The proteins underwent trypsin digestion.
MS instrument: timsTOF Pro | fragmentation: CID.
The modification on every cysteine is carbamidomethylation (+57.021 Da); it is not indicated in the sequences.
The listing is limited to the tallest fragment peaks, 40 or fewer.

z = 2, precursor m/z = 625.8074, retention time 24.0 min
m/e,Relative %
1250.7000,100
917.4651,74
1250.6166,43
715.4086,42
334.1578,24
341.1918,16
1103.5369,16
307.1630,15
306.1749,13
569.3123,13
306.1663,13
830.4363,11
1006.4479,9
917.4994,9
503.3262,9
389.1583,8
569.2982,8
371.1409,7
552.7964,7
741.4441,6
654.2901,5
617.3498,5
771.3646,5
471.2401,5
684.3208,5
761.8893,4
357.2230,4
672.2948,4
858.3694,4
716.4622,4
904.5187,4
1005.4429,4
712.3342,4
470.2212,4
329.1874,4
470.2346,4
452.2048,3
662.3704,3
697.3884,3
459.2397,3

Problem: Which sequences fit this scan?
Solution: FWSDPDKEVK
Confidence: very high, 99%

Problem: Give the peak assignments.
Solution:
a2 306.1663
b2 334.1578
y3-H2O 357.2230
y8(2+) 459.2397
y4 503.3262
internal-PDKEV 569.2982
y6-H2O 697.3884
y6 715.4086
y7 830.4363
y8 917.4651
b8 1005.4429
y9 1103.5369
p 1250.6166